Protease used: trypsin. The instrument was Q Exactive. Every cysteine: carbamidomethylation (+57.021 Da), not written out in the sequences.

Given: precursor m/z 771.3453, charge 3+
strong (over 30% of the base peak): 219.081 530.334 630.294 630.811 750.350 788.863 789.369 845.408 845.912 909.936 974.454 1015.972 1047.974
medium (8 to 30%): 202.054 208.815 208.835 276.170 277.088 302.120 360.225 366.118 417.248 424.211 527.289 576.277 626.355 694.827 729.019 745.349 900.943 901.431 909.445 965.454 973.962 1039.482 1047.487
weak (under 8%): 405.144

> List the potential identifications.
AM[+15.9949]M[+15.9949]EQLSTEPVTDRDGNETR [0.99]

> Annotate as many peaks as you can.
276.170 y2
576.277 y5
424.211 y7^2+
630.294 y11^2+
694.827 y12^2+
745.349 y13^2+
788.863 y14^2+
845.408 y15^2+
909.445 y16^2+
973.962 y17^2+
1047.487 y18^2+
219.081 b2
366.118 b3
900.943 y16-NH3^2+
965.454 y17-NH3^2+
302.120 b3-CH4SO
405.144 int M[+15.9949]EQ
789.369 y14^2+ M+1
845.912 y15^2+ M+1

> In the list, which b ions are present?
b2 and b3.

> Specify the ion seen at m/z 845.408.
Ion y15^2+ is the peak at m/z 845.408: the last 15 residues (LSTEPVTDRDGNETR), charge 2+.